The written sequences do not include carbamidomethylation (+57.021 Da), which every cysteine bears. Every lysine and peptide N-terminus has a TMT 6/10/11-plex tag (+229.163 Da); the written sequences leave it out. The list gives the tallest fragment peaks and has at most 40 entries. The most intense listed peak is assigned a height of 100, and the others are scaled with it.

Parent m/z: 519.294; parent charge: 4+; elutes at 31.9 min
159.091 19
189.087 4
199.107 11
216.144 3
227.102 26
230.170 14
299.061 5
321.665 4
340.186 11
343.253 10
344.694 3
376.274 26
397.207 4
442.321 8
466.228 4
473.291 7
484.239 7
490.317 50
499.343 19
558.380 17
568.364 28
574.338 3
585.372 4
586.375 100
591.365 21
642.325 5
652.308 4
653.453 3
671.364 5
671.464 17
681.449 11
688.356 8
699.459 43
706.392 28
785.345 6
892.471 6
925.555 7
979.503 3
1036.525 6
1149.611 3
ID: LVGSIPELGSWN(deam)TNK
Confidence: almost certain
Share of listed intensity explained: 92%; Protein: Glucoamylase (CTHT_0002240, G0RZA2); Observed mass: 2073.147 Da
Marked peaks: b4 at 586.375; y2 at 490.317; b5 at 699.459; b4-H2O at 568.364; y4 at 706.392; y1 at 376.274; internal PE at 227.102; y3 at 591.365; immonium W at 159.091; b3 at 499.343; a4 at 558.380; a5 at 671.464; intact tag at 230.170; internal PE-CO at 199.107; b5-H2O at 681.449; internal IPE at 340.186; b1 at 343.253; b2 at 442.321; y10(2+) at 688.356; y2-NH3 at 473.291; b7 at 925.555; internal PELGS at 484.239; y7 at 1036.525; y5 at 892.471; internal PELG at 397.207; y4-H2O(2+) at 344.694; y6 at 979.503; y8 at 1149.611; y3-NH3 at 574.338

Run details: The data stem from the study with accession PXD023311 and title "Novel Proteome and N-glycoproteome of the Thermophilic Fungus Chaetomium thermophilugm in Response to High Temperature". The biological material was derived from Thermochaetoides thermophila. Recorded for this sample: strain: CGMCC 3.17990; material: mycelium; medium: CCM medium; time: 3 days growth; temperature: 30, 50 and 55 °C mixed in one TMT set; fraction: 10. Protease used: trypsin. MS instrument: Q Exactive Plus | fragmentation: HCD.